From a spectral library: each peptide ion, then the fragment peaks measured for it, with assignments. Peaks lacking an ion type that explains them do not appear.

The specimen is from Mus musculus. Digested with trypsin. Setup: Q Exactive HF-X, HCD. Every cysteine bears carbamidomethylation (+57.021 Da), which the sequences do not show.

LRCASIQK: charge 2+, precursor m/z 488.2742
129.103	83	y1-H2O
130.087	41	y1-NH3
147.113	63	y1
242.150	4	int(IQ)
253.166	14	b2-NH3
257.161	33	y2-H2O
258.145	60	y2-NH3
270.193	8	b2
275.171	15	y2
285.645	5	b5-H2O++
294.649	11	b5++
351.193	4	b6++
388.255	3	y3
430.227	6	b3
473.266	8	a4
479.762	33	prec-NH3++
501.261	10	b4
560.299	10	a5
570.284	22	b5-H2O
588.293	92	b5
673.381	88	a6
683.367	9	b6-H2O
684.357	3	b6-NH3
701.377	100	b6
706.357	6	y6
801.441	23	a7
829.435	61	b7
845.435	4	y7-NH3
Assignment confidence: high, 99%

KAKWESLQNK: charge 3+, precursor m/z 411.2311
129.102	100	y1-H2O
130.086	16	y1-NH3
147.113	14	y1
159.092	24	W immonium
173.128	16	int(SL-CO)
183.112	3	b2-NH3
200.139	15	b2
201.123	3	int(SL)
243.108	7	int(QN)
244.129	6	y2-NH3
261.155	22	y2
311.206	3	b3-NH3
316.129	5	int(WE)
371.204	13	y3-H2O
372.186	20	y3-NH3
386.218	6	int(AKW)
389.213	15	y3
405.556	29	prec-NH3+++
413.730	3	b7-NH3++
422.239	7	b7++
444.219	2	y7-NH3++
502.300	14	y4
516.776	6	y8++
552.296	17	y9++
572.304	3	y5-NH3
589.329	28	y5
626.327	3	b5-NH3
700.368	6	y6-H2O
718.373	8	y6
887.424	5	y7-NH3
904.453	19	y7
Assignment confidence: high, 99%

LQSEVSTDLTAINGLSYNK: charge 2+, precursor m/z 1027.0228
129.102	17	y1-H2O
136.075	8	Y immonium
147.112	8	y1
216.097	10	int(QS)
217.081	37	int(SE)
225.123	28	b2-NH3
229.117	8	int(EV)
242.149	100	b2
261.155	27	y2
298.139	10	int(SEV-H2O)
311.170	15	b3-H2O
312.153	8	b3-NH3
316.149	37	int(SEV)
327.130	9	int(QSE-H2O)
329.181	26	b3
345.139	13	int(QSE)
403.182	10	int(SEVS)
424.220	19	y3
440.213	25	b4-H2O
444.208	11	int(QSEV)
458.224	28	b4
511.248	52	y4
529.297	9	a5
539.282	10	b5-H2O
557.294	12	b5
681.355	32	y6
778.373	11	y7-NH3
795.397	59	y7
854.426	10	y16-NH3++
908.480	27	y8
979.517	33	y9
1080.564	40	y10
1193.649	20	y11
1308.677	23	y12
1409.723	20	y13
1496.753	55	y14
1595.828	16	y15
1811.898	16	y17
Assignment confidence: high, 99%

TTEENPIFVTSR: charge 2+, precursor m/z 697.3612
120.083	16	F immonium
175.109	11	a2
175.121	23	y1
185.095	32	b2-H2O
203.106	19	b2
262.154	10	y2
314.139	20	b3-H2O
325.191	30	int(NPI)
363.204	20	y3
462.273	15	y4
609.344	30	y5
722.435	9	y6
819.484	100	y7
933.529	35	y8
1062.571	20	y9
1191.619	20	y10
Assignment confidence: fairly high, 90%

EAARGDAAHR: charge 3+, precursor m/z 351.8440
156.593	31	y2++
157.109	4	y1-H2O
158.092	4	y1-NH3
173.055	5	int(GD)
173.092	7	a2
175.119	73	y1
183.076	7	b2-H2O
192.111	24	y3++
205.611	8	b4-H2O++
227.629	24	y4++
294.167	7	y2-H2O
312.178	89	y2
345.839	39	prec-H2O+++
383.214	50	y3
400.192	9	int(ARGD)
410.217	20	b4-H2O
427.223	28	y8++
454.252	26	y4
462.741	30	y9++
467.238	16	b5-H2O
582.263	100	b6-H2O
626.303	8	y6
653.303	39	b7-H2O
Assignment confidence: high, 99%